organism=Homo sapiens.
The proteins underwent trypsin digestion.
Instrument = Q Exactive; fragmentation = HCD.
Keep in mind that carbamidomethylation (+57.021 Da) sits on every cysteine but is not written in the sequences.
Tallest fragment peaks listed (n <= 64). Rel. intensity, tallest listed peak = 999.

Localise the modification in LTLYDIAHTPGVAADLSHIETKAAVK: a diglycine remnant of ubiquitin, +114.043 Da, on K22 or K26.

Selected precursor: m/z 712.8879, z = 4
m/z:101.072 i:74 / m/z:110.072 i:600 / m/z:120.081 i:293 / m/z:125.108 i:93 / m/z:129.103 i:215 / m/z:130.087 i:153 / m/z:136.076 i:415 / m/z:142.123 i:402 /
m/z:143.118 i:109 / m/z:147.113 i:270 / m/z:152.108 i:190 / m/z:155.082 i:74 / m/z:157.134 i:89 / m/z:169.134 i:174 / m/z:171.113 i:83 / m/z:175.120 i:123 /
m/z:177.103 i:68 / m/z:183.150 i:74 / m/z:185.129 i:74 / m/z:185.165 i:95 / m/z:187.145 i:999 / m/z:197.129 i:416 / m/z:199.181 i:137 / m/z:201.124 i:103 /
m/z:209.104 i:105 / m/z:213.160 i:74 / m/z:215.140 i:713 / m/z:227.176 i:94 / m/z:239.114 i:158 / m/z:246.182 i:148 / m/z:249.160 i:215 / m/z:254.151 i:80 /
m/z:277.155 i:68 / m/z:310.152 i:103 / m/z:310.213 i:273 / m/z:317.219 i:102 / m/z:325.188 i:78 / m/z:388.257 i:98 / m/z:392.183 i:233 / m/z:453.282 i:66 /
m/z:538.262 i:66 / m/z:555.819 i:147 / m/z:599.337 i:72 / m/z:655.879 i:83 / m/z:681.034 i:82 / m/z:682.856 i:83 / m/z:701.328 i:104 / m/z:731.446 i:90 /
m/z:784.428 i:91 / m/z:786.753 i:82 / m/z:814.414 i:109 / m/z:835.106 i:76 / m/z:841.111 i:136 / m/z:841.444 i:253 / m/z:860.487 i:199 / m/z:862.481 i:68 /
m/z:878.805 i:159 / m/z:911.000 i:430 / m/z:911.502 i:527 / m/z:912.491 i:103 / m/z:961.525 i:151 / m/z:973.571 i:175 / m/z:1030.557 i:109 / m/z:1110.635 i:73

For y1 at 147.113, y2 at 246.182 and y3 at 317.219, K22 gives a match and placement on K26 gives none. The position is K22, as in LTLYDIAHTPGVAADLSHIETK[GG]AAVK.

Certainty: 0.99
Explained peaks: [(187.145, "a2"), (215.140, "b2"), (110.072, "imm(H)"), (911.502, "y17++ M+1"), (911.000, "y17++"), (197.129, "b2-H2O"), (136.076, "imm(Y)"), (310.213, "b3-H2O"), (147.113, "y1"), (841.444, "y23+++ M+1"), (392.183, "internal-LYD"), (249.160, "internal-LY-CO"), (129.103, "y1-H2O"), (860.487, "y7"), (973.571, "y8"), (878.805, "y24+++"), (239.114, "internal-HT"), (130.087, "y1-NH3"), (961.525, "y18++"), (246.182, "y2"), (555.819, "y9++"), (841.111, "y23+++"), (143.118, "internal-VA-CO"), (209.104, "internal-AH"), (310.152, "internal-AHT"), (912.491, "y25+++"), (201.124, "internal-LS"), (317.219, "y3"), (388.257, "y4"), (784.428, "y14++"), (731.446, "y6"), (157.134, "internal-IA-CO"), (655.879, "y11++"), (171.113, "internal-VA"), (786.753, "y22+++"), (254.151, "internal-PGV"), (325.188, "internal-PGVA"), (155.082, "internal-PG"), (185.129, "internal-IA"), (1110.635, "y9"), (599.337, "y10++"), (277.155, "internal-LY"), (862.481, "y16++")]